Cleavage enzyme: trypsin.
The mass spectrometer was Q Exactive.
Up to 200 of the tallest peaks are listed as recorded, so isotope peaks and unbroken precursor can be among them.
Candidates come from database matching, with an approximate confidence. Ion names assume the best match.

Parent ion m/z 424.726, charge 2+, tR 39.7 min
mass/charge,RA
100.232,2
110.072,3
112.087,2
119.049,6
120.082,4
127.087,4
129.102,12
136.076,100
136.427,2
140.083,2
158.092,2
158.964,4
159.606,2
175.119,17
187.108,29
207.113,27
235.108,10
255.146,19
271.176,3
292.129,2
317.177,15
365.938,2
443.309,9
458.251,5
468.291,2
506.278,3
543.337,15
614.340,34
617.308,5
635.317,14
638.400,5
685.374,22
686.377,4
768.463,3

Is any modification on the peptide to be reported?
No, there is none to report.

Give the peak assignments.
y1 = 175.12, y3 = 458.25, y5 = 614.34, y6 = 685.37, b2 = 235.11, b3 = 292.13, y1-NH3 = 158.09, y2-NH3 = 255.15, a2 = 207.11, imm R-NH3 = 112.09, imm Y = 136.08, y6 isotope = 686.38

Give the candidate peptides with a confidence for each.
YAGVWPR
Confidence: 98%

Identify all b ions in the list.
b2 and b3.

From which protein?
CobW C-terminal domain-containing protein (HMPREF9195_02029, A0AA87TE72, Treponema medium), residues 319 to 325.